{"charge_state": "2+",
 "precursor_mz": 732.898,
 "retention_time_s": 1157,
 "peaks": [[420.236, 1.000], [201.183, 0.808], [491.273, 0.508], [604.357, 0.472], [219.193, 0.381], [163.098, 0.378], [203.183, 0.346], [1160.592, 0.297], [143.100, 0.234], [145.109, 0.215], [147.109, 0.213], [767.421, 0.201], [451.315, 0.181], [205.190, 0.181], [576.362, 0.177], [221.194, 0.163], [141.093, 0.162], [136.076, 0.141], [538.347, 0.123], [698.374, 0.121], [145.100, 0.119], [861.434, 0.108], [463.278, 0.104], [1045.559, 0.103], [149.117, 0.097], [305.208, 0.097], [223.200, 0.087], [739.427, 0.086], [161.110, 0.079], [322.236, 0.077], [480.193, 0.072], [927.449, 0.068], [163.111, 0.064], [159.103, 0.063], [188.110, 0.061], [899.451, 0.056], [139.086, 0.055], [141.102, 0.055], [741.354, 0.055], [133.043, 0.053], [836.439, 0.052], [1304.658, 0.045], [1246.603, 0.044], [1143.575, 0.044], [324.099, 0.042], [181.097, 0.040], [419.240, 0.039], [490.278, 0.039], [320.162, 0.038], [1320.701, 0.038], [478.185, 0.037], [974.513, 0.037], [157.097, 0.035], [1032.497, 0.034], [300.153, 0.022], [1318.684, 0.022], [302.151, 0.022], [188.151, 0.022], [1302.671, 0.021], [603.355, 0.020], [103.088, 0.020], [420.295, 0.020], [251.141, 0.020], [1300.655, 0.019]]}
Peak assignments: y1 at 451.315, y2 at 538.347, y3 at 698.374, y4 at 861.434, y5 at 974.513, y6 at 1045.559, b1 at 420.236, b2 at 491.273, b3 at 604.357, b4 at 767.421, b5 at 927.449, a2 at 463.278, a3 at 576.362, a4 at 739.427, a5 at 899.451, imm(C(cam)) at 133.043, imm(Y) at 136.076, tag ion at 305.208
Leading candidate: [+304.2054]-DALYC[+57.0215]SK[+304.2054], 99%
Molecular formula: C50[13C]14H105N15[15N]2O19S
Intensity explained: 42%
Cleavages seen: 6 of 6
Source protein: 6-phosphogluconate dehydrogenase, decarboxylating (MAE_15220, B0JV10)
Position in protein: 326-332
Precursor neutral mass: 1463.781 Da
Termini: one end was not made by the enzyme
Order not shown by the fragments: none

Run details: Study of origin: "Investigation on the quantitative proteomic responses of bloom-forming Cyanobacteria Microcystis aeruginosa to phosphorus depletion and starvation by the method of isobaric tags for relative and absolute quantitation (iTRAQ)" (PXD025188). The sample was sourced from Microcystis aeruginosa. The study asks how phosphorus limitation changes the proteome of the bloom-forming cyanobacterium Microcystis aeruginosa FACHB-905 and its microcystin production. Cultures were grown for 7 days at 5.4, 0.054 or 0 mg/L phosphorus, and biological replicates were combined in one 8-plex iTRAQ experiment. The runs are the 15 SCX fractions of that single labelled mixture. Protein cleavage by trypsin. The spectra come from Q Exactive HF, and fragmentation was by HCD.